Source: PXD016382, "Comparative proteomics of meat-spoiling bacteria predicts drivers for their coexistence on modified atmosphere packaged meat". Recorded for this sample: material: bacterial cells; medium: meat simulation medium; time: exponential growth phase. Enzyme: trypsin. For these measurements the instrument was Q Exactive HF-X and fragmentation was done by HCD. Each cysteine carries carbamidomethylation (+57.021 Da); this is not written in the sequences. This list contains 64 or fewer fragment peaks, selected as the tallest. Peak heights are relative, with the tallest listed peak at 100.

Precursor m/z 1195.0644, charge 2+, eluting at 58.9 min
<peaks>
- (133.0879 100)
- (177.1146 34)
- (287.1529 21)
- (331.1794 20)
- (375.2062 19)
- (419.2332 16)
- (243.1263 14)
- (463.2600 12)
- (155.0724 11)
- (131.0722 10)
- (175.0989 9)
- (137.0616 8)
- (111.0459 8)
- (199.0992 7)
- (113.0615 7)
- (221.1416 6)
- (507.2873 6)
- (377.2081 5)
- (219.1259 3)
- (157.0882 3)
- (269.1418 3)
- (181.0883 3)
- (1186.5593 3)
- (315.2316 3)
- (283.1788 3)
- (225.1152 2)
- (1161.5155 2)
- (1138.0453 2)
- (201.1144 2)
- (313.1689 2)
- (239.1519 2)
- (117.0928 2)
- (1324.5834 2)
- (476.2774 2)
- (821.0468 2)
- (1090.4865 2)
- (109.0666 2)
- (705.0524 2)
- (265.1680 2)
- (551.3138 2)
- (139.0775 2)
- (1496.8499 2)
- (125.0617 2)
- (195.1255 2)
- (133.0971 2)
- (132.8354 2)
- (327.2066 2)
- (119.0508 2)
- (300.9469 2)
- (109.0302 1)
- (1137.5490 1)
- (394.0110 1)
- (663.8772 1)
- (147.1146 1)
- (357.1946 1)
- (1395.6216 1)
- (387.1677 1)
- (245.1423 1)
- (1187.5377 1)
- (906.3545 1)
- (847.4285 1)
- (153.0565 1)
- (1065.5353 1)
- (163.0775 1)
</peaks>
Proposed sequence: DRDQMMELAAYAFNQEVTEK - high, 90%
Mods: none | Elemental formula: C101H157N27O36S2 | Error: +17.4 ppm | Cleavages seen: 11 of 19 | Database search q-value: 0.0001 | Measured neutral mass: 2388.114 Da | Order not fixed by the main ion series: R2-D3, Q4-E7, L8-A9, N14-E16, T18-E19
Annotated peaks: y3 = 377.2081 | b10 = 1161.5155 | y19++ iso1 = 1138.0453 | b11 = 1324.5834 | y4 = 476.2774 | b9 = 1090.4865 | y19++ = 1137.5490 | y1 = 147.1146 | b12 = 1395.6216 | b3 = 387.1677 | b7 = 906.3545 | y7 = 847.4285 | y9 = 1065.5353